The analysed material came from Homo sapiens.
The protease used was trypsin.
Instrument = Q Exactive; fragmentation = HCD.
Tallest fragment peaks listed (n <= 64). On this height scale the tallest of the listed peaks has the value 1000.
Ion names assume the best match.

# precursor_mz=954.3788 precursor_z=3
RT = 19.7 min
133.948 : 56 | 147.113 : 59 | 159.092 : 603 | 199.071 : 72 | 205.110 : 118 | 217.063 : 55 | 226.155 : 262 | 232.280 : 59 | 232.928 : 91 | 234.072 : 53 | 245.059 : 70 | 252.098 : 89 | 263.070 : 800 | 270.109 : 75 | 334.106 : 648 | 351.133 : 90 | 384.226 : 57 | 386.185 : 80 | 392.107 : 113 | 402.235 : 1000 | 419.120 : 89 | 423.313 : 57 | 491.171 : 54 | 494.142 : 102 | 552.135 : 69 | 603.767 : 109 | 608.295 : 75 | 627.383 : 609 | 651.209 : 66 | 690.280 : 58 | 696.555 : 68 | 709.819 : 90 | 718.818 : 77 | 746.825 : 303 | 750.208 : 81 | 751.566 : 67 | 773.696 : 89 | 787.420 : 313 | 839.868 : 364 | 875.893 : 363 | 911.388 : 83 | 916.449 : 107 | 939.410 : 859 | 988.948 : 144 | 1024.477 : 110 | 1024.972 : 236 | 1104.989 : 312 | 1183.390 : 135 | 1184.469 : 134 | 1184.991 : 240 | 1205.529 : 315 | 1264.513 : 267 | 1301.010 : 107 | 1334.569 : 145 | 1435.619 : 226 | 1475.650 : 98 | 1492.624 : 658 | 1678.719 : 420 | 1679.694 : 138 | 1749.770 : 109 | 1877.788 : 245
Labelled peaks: 147.113 y1 | 159.092 W immonium | 199.071 b2-CH4SO | 226.155 int PK | 245.059 b2-H2O | 263.070 b2 | 270.109 b3-CH4SO | 334.106 b3 | 384.226 y4-H2O | 386.185 int C(cam)PK | 392.107 int AC(cam)C(cam) | 402.235 y4 | 419.120 int EC(cam)E | 491.171 int C(cam)C(cam)AV | 494.142 b4 | 552.135 int AC(cam)C(cam)C(cam) | 627.383 y6 | 746.825 y13(2+) | 787.420 y7 | 839.868 y14(2+) | 916.449 y8 | 939.410 y17(2+) | 988.948 y18(2+) | 1024.477 y19(2+) | 1024.972 y19(2+) M+1 | 1183.390 b11 | 1205.529 y10 | 1264.513 y22(2+) | 1334.569 y11 | 1435.619 y12 | 1492.624 y13 | 1678.719 y14 | 1749.770 y15
Call: M(ox)DAC(cam)C(cam)C(cam)AVGAAWGTEC(cam)EEC(cam)PKPGTK
Estimated confidence: firm
Next best: -
Mods: oxidation on M1, carbamidomethylation on C4, carbamidomethylation on C5, carbamidomethylation on C6, carbamidomethylation on C16 and carbamidomethylation on C19 | Molecular formula: C113H177N33O42S6 | Precursor mass error: +3.2 ppm | Backbone bonds with an ion: 17 of 24 | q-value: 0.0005 | Protein match: Fibrillin-2 (FBN2, P35556) | Protein positions: 1022-1046 | Species: Homo sapiens | Observed mass: 2860.115 Da | Order taken from the database: M1-D2, G9-A10, C16-E17, P20-K21, P22-T24